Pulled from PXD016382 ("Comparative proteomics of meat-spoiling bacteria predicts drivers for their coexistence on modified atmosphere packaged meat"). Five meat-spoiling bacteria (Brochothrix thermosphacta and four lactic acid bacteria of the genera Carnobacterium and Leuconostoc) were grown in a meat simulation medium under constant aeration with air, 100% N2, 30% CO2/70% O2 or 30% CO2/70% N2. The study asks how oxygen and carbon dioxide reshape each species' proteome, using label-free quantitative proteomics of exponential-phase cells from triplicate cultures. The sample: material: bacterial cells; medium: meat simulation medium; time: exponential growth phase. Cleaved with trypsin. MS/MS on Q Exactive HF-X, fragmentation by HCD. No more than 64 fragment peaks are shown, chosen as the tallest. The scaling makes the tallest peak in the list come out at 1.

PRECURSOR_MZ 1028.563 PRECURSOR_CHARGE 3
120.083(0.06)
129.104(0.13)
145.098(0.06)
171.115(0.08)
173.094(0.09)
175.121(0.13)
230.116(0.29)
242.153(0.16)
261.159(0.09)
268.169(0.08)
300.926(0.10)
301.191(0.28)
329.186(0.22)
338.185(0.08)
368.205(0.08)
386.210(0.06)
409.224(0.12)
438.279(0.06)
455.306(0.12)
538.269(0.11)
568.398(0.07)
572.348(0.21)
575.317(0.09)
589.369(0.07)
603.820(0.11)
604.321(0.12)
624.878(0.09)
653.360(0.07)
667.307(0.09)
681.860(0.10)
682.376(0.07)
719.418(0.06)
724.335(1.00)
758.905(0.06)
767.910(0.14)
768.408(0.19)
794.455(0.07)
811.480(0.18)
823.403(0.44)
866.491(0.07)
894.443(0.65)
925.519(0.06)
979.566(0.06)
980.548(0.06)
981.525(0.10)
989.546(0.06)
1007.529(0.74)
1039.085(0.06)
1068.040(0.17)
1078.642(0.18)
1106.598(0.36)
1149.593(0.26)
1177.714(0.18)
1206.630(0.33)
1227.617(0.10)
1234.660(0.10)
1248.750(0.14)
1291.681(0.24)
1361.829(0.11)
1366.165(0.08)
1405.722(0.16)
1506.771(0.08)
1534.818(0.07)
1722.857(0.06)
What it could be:
1) GKGIVLNEPAVVAIDTTNGQVLAVGEEAYR	0.98
Modifications: none
Theoretical neutral mass: 3082.6299 Da
Share of listed intensity explained: 59%
Bonds covered: 21 of 29
Source protein: Cell shape-determining protein MreB (mreB, A0AAW9K1M6)
Organism: Carnobacterium maltaromaticum
Observed mass: 3082.667 Da
Peak annotations: 175.12 (y1), 338.19 (y2), 409.22 (y3), 538.27 (y4), 667.31 (y5), 724.34 (y6), 823.40 (y7), 894.44 (y8), 1007.53 (y9), 1106.60 (y10), 1234.66 (y11), 1291.68 (y12), 1405.72 (y13), 1506.77 (y14), 1722.86 (y16), 455.31 (b5), 811.48 (b8), 979.57 (b10), 1078.64 (b11), 1177.71 (b12), 1248.75 (b13), 624.88 (b13²⁺), 1361.83 (b14), 925.52 (b19²⁺), 989.55 (b20²⁺), 1039.09 (b21²⁺), 438.28 (b5-NH3), 794.46 (b8-NH3), 980.55 (b20-H2O²⁺), 171.12 (GI internal), 268.17 (PAV internal)